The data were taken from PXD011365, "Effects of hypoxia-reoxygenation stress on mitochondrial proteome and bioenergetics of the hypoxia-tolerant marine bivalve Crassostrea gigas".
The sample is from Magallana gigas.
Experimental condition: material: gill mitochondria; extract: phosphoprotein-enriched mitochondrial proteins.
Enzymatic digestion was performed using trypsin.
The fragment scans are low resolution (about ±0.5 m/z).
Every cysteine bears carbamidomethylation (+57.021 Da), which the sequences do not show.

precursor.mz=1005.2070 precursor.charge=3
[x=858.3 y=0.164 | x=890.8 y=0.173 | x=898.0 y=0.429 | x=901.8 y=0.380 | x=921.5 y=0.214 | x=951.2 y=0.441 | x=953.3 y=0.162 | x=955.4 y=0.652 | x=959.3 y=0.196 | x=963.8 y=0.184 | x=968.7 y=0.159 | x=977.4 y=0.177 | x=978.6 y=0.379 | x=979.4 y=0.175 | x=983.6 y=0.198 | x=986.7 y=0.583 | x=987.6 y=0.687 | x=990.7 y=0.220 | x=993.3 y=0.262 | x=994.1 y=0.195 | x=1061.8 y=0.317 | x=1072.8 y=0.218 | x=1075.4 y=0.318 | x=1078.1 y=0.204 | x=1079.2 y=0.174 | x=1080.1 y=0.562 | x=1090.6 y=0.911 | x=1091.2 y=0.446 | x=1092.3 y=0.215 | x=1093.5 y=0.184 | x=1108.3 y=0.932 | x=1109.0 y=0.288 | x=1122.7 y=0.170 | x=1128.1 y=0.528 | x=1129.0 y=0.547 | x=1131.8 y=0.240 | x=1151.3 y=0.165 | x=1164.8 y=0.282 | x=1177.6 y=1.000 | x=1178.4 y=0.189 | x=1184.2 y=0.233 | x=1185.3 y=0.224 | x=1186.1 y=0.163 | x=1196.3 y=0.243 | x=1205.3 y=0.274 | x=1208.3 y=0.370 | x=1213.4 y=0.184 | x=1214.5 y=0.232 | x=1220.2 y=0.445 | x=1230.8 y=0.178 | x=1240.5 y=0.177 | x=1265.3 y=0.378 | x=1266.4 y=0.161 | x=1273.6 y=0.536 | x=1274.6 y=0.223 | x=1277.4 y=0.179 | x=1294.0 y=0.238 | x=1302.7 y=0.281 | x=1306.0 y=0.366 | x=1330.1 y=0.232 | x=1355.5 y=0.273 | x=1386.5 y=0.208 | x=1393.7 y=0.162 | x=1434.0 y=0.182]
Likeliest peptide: IELENSLGWAVSYLQHITSLAVVESVR
Probability correct: 0.99
Runners-up: none found
Modifications: none | Monoisotopic mass: 3012.5920 Da | Bond coverage: 12 of 26 | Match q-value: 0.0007 | Stretches of unproven order: I1-E2, L3-E4, Y13-L20, A21-V22, V23-R27
Explained peaks: 858.3 y15++, 901.8 y16++, 951.2 y17++, 986.7 y18++, 1080.1 y19++, 1108.3 y20++, 1164.8 y21++, 1208.3 y22++, 1265.3 y23++, 1386.5 y25++, 1128.1 b20++, 1213.4 b22++